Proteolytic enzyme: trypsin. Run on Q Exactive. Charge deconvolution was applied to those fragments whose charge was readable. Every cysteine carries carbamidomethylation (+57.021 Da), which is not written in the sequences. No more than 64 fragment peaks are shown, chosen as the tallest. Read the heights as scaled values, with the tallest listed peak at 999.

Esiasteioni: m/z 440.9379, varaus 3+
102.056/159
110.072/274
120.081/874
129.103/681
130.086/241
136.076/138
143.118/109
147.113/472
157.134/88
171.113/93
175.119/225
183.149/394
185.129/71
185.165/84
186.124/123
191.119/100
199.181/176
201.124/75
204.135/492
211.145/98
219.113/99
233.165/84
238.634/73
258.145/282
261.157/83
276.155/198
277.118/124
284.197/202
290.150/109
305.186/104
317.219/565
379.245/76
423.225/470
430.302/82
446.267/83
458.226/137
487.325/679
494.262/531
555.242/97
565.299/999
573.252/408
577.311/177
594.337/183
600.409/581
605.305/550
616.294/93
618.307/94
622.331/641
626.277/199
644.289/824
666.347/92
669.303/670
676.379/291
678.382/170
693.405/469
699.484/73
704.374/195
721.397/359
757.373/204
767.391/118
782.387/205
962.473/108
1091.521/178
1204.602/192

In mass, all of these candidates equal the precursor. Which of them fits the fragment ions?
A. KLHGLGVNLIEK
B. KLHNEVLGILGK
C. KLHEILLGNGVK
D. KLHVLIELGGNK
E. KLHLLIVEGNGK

B. In terms of matched b and y ions, the counts are 3 for A, 10 for B, 2 for C, 3 for D and 3 for E.

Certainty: confident
Ions assigned: imm. E (102.056); imm. H (110.072); y1-H2O (129.103); y1-NH3 (130.086); y1 (147.113); y2-H2O (186.124); y2 (204.135); b4-NH3^2 (238.634); internal LGI (284.197); y3 (317.219); b3 (379.245); y4 (430.302); y5 (487.325); a5 (594.337); y6 (600.409); b5-NH3 (605.305); b5 (622.331); a6 (693.405); y7 (699.484); b6-NH3 (704.374); b6 (721.397)